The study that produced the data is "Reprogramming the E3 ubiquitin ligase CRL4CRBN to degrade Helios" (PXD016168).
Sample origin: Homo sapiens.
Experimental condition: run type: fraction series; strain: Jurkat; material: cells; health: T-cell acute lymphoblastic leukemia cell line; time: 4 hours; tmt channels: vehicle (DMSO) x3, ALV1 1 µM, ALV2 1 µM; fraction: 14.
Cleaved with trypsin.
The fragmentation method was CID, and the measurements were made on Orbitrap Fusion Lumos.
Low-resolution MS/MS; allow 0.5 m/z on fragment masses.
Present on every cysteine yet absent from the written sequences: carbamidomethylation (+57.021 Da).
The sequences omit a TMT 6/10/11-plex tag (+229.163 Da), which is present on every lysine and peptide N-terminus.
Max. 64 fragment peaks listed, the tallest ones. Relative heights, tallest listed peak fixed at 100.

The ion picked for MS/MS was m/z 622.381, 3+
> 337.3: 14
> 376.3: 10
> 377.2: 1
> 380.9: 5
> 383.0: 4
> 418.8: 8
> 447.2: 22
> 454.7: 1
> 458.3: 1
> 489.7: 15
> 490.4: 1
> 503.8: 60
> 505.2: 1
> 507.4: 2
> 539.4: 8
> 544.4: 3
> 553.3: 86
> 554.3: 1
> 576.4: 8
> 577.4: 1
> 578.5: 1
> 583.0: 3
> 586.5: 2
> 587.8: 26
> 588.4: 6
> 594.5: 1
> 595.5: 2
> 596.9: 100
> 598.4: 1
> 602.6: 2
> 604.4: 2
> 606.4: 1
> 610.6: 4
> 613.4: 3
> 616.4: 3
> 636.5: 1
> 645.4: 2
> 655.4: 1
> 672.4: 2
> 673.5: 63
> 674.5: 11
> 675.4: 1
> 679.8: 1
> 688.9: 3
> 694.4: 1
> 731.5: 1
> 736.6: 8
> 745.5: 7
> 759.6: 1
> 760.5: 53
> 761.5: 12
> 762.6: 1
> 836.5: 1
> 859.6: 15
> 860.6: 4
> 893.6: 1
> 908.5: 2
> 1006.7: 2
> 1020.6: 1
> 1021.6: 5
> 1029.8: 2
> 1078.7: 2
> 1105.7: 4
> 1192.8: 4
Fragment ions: {"y1": 376.3, "y3": 576.4, "y4": 673.5, "y4++": 337.3, "y5": 760.5, "y5++": 380.9, "y6": 859.6, "y8": 1029.8, "y10++": 586.5, "b6++": 418.8, "b7++": 447.2, "b8": 1006.7, "b8++": 503.8, "b9": 1105.7, "b9++": 553.3, "b10": 1192.8, "b10++": 596.9, "b12++": 688.9, "b13++": 745.5, "b9-H2O++": 544.4, "b10-H2O++": 587.8, "b13-H2O++": 736.6, "y1 13C": 377.2, "y4 13C": 674.5, "y5 13C": 761.5, "y6 13C": 860.6}
Leading candidate: LN(+0.98)HVAAGLVSPSLK
Confidence in the match: 95%
Other contenders: none
Modified residues: deamidation on N2
Formula: C79[13C]8H147N19[15N]2O23
Monoisotopic mass: 1864.1188 Da
Matched intensity: 85%
Cleavages seen: 9 of 13
Source protein: Serine/arginine-rich splicing factor 11 (SRSF11, Q05519)